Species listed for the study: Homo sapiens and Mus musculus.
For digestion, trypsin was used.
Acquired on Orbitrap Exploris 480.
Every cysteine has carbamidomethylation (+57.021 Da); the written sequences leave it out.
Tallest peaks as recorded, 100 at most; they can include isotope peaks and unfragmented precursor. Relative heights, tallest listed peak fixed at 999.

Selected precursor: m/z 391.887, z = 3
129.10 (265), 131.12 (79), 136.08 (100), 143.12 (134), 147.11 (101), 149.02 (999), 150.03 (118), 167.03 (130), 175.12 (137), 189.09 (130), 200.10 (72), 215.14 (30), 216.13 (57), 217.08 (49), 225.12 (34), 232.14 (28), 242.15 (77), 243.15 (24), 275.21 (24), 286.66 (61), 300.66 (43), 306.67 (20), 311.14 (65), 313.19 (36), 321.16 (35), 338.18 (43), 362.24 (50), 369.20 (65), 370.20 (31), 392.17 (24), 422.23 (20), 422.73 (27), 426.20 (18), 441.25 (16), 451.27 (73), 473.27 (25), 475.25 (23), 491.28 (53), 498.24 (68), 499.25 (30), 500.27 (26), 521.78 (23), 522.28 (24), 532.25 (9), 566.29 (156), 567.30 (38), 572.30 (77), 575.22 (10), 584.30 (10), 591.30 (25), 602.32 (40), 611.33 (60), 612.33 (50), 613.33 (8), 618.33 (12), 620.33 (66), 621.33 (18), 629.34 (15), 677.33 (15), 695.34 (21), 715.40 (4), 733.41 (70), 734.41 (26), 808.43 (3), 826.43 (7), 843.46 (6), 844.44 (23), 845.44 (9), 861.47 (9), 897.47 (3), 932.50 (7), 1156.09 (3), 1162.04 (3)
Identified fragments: 147.11 is y_1 +K | 275.21 is y_2 +K | 362.24 is y_3 +S | 491.28 is y_4 +E | 620.33 is y_5 +E | 733.41 is y_6 +L | 861.47 is y_7 +Q | 932.50 is y_8 +A | 242.15 is b_2 +LQ | 313.19 is b_3 +A | 441.25 is b_4 +Q | 129.10 is y_1-H2O | 473.27 is y_4-H2O | 602.32 is y_5-H2O | 715.40 is y_6-H2O | 843.46 is y_7-H2O | 844.44 is y_7-NH3 | 422.23 is y_7-H2O^2+ | 422.73 is y_7-NH3^2+ | 521.78 is y_9-H2O^2+ | 522.28 is y_9-NH3^2+ | 225.12 is b_2-NH3 | 243.15 is b_2 isotope | 621.33 is y_5 isotope | 734.41 is y_6 isotope | 845.44 is y_7-NH3 isotope
Candidates:
  LQAQLEESKK (99%)
Modified residues: none
Share of listed intensity explained: 25%
Bond coverage: 8 of 9
Taxon: Homo sapiens
Observed mass: 1172.639 Da
Residues whose order the peaks leave open: L1-Q2